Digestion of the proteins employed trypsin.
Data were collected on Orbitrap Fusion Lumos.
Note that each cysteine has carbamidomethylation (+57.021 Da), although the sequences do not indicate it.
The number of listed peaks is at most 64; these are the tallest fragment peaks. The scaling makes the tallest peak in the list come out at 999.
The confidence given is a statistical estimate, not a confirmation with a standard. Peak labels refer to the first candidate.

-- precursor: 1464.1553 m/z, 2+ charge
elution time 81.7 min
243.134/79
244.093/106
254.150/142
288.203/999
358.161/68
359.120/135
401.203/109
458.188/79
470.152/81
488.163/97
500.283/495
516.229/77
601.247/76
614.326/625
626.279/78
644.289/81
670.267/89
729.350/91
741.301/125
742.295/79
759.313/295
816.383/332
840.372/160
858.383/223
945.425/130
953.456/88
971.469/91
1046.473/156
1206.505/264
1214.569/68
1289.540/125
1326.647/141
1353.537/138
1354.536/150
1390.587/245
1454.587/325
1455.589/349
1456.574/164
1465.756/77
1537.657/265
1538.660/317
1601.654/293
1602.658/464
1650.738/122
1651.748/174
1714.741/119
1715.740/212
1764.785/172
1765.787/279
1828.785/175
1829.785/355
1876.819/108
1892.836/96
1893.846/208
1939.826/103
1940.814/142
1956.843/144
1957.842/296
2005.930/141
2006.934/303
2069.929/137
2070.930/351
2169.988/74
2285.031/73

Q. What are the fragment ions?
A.
ion	m/z
y2 +LR	288.203
y4 +PD	500.283
y5 +N	614.326
y6 +D	729.350
y7 +S	816.383
y8 +E	945.425
y9 +T	1046.473
y10 +C	1206.505
y11 +M[+15.9949]	1353.537
y12 +T	1454.587
y13 +F	1601.654
y14 +L	1714.741
y15 +N	1828.785
y16 +Q	1956.843
y17 +L	2069.929
b4	401.203
b5 +D	516.229
b6 +Q	644.289
b7 +D	759.313
b8 +V	858.383
b9 +L	971.469
b12 +QNL	1326.647
y11-CH4SO	1289.540
y12-CH4SO	1390.587
y13-CH4SO	1537.657
y14-CH4SO	1650.738
y15-CH4SO	1764.785
y16-CH4SO	1892.836
y16-NH3	1939.826
y17-CH4SO	2005.930
b3-H2O	254.150
b6-H2O	626.279
b7-H2O	741.301
b7-NH3	742.295
b8-H2O	840.372
b9-H2O	953.456
internal-LE	243.134
internal-DQ	244.093
internal-LED	358.161
internal-DQD	359.120
internal-DQDV	458.188
internal-EDQD	488.163
y11 iso1	1354.536
y12 iso1	1455.589
y13-CH4SO iso1	1538.660
y13 iso1	1602.658
y14-CH4SO iso1	1651.748
y14 iso1	1715.740
y15-CH4SO iso1	1765.787
y15 iso1	1829.785
y16-CH4SO iso1	1893.846
y16-NH3 iso1	1940.814
y16 iso1	1957.842
y17-CH4SO iso1	2006.934

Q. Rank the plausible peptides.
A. ASLEDQDVLQNLFTM[+15.9949]CTESDNPDLR 99%

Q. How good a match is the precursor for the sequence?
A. Referenced to the computed m/z of 1464.1553, the error is 0.0 ppm.

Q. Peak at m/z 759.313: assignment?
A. The peak at m/z 759.313 belongs to b7, i.e. the first 7 residues (ASLEDQD), charge 1+.

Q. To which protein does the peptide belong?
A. AP complex subunit beta (EHI_023600, A0A8U0WPZ3), residues 495 to 519.